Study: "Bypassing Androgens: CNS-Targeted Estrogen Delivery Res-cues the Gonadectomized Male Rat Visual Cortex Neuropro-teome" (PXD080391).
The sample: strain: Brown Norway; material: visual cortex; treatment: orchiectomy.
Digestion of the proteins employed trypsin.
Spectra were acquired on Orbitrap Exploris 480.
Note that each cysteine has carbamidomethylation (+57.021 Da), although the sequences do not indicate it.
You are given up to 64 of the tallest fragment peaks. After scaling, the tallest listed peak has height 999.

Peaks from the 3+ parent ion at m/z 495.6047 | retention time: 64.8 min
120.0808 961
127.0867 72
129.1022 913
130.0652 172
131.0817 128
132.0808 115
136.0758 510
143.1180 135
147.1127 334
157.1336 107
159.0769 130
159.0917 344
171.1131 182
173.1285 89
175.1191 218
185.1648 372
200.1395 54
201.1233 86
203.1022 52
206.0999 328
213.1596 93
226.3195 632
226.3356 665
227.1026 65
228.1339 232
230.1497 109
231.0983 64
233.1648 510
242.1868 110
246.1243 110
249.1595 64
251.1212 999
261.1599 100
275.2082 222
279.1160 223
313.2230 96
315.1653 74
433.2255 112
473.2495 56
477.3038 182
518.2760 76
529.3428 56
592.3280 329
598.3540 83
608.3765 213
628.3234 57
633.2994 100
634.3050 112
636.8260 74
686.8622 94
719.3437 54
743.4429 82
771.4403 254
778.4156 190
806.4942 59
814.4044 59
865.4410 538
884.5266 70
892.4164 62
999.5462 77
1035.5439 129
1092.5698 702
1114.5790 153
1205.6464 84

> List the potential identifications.
1. VLGTDDLYGYLKK (99%)

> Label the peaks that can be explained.
- 129.1022: y1-18
- 136.0758: imm. Y
- 147.1127: y1
- 185.1648: a2
- 213.1596: b2
- 242.1868: a3
- 275.2082: y2
- 608.3765: y5
- 636.8260: y11^2
- 771.4403: y6
- 884.5266: y7
- 999.5462: y8
- 1114.5790: y9
Likely also present: MFIGGLSWDTTKK, charge 3, m/z 495.26; its peaks: b2 279.1160, y4 477.3038, y5 592.3280, y7 865.4410, y9 1035.5439, y10 1092.5698, y11 1205.6464